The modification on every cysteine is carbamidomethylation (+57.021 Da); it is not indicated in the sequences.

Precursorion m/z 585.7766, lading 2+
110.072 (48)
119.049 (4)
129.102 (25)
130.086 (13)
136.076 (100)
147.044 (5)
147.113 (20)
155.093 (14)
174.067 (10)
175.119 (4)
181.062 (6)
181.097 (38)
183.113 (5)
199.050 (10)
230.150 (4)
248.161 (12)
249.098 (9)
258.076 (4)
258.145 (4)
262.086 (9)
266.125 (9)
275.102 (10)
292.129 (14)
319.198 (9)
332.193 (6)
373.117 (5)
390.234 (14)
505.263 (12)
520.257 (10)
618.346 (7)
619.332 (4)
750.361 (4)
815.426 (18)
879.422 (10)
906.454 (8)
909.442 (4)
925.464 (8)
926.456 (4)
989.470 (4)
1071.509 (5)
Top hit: YQNM(ox)IDAATK
Est. probability: 99%
Error: -0.0 ppm
Share of listed intensity explained: 56%
Bonds covered: 7 of 9
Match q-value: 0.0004
Order not shown by the fragments: Y1-Q2, N3-M4
Ions assigned: 129.102 y1-H2O, 130.086 y1-NH3, 136.076 Imm-Y, 147.113 y1, 230.150 y2-H2O, 248.161 y2, 262.086 NM(ox) internal, 275.102 b2-NH3, 292.129 b2, 319.198 y3, 390.234 y4, 505.263 y5, 618.346 y6, 815.426 y8-CH4SO, 879.422 y8, 989.470 y9-H2O

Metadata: The study's record names Spodoptera frugiperda and Trichoplusia ni. Conditions of this sample: strain: Sf21; material: cells; extract: tryptic peptides, high pH reversed-phase prefractionated; method: MaxQuant Andromeda peak list, HCD FTMS. The digestion used trypsin. The peak lists were processed by MaxQuant, which moves fragments of known charge to their 1+ m/z.